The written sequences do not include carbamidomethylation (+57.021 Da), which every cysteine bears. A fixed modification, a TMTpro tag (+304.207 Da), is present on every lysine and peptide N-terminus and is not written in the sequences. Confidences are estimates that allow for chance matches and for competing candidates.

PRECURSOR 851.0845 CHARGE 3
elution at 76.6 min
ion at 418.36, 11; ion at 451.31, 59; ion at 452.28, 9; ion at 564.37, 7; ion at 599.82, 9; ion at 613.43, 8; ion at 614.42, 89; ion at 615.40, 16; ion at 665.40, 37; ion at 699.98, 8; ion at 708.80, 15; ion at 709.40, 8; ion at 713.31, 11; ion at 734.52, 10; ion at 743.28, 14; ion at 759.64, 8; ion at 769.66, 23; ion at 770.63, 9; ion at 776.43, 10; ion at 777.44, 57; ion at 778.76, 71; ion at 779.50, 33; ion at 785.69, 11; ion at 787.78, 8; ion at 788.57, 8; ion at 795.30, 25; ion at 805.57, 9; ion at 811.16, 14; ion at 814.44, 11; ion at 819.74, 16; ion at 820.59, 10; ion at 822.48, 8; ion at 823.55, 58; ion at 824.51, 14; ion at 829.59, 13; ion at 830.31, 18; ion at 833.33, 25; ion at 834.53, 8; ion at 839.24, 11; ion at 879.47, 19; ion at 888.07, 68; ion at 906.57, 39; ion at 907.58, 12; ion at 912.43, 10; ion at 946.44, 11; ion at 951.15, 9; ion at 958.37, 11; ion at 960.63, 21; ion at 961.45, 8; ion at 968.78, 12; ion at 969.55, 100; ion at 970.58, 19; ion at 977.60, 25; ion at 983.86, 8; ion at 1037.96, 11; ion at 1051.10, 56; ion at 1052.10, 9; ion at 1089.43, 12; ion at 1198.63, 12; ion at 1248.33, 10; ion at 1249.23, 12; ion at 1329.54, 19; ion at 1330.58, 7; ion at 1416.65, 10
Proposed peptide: IYEEMNNMSSAAEYYK [99%]
Molecular formula: C100[13C]14H173N21[15N]4O36S2; Error: +1.9 ppm; Matched intensity: 62%; Protein's organism: Homo sapiens; Neutral mass: 2550.232 Da; Order taken from the database: Y2-N6, S10-A11
Annotation:
ion at 418.36, 11 <b1+>; ion at 451.31, 59 <y1+>; ion at 452.28, 9 <y1+ M+1>; ion at 564.37, 7 <b2-NH3+>; ion at 599.82, 9 <n/a>; ion at 613.43, 8 <n/a>; ion at 614.42, 89 <y2+>; ion at 615.40, 16 <y2+ M+1>; ion at 665.40, 37 <b8++>; ion at 699.98, 8 <b9-H2O++>; ion at 708.80, 15 <b9++>; ion at 709.40, 8 <n/a>; ion at 713.31, 11 <n/a>; ion at 734.52, 10 <y10++>; ion at 743.28, 14 <n/a>; ion at 759.64, 8 <n/a>; ion at 769.66, 23 <n/a>; ion at 770.63, 9 <n/a>; ion at 776.43, 10 <n/a>; ion at 777.44, 57 <y3+>; ion at 778.76, 71 <b11-H2O++>; ion at 779.50, 33 <n/a>; ion at 785.69, 11 <n/a>; ion at 787.78, 8 <b11++>; ion at 788.57, 8 <n/a>; ion at 795.30, 25 <n/a>; ion at 805.57, 9 <n/a>; ion at 811.16, 14 <n/a>; ion at 814.44, 11 <b12-H2O++>; ion at 819.74, 16 <n/a>; ion at 820.59, 10 <n/a>; ion at 822.48, 8 <n/a>; ion at 823.55, 58 <b12++>; ion at 824.51, 14 <n/a>; ion at 829.59, 13 <n/a>; ion at 830.31, 18 <n/a>; ion at 833.33, 25 <n/a>; ion at 834.53, 8 <n/a>; ion at 839.24, 11 <n/a>; ion at 879.47, 19 <n/a>; ion at 888.07, 68 <b13++>; ion at 906.57, 39 <y4+>; ion at 907.58, 12 <y4+ M+1>; ion at 912.43, 10 <n/a>; ion at 946.44, 11 <n/a>; ion at 951.15, 9 <n/a>; ion at 958.37, 11 <n/a>; ion at 960.63, 21 <n/a>; ion at 961.45, 8 <n/a>; ion at 968.78, 12 <n/a>; ion at 969.55, 100 <b14++>; ion at 970.58, 19 <n/a>; ion at 977.60, 25 <y5+>; ion at 983.86, 8 <n/a>; ion at 1037.96, 11 <n/a>; ion at 1051.10, 56 <b15++>; ion at 1052.10, 9 <n/a>; ion at 1089.43, 12 <n/a>; ion at 1198.63, 12 <b7+>; ion at 1248.33, 10 <n/a>; ion at 1249.23, 12 <n/a>; ion at 1329.54, 19 <b8+>; ion at 1330.58, 7 <b8+ M+1>; ion at 1416.65, 10 <b9+>

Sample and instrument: The analysed material came from Homo sapiens. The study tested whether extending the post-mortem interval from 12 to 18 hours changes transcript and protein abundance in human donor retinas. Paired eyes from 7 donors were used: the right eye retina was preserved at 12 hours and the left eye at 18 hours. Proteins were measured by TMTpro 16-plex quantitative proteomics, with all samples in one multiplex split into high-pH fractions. Recorded for this sample: material: retina (macular punch inferior to fovea); mixed in multiplex: post-mortem interval 12 h and 18 h, 7 donors; fraction: high pH fraction 27% acetonitrile. Digestion enzyme: trypsin. The instrument was Orbitrap Eclipse, and the fragmentation method was CID. The fragment scans are low resolution (about ±0.5 m/z).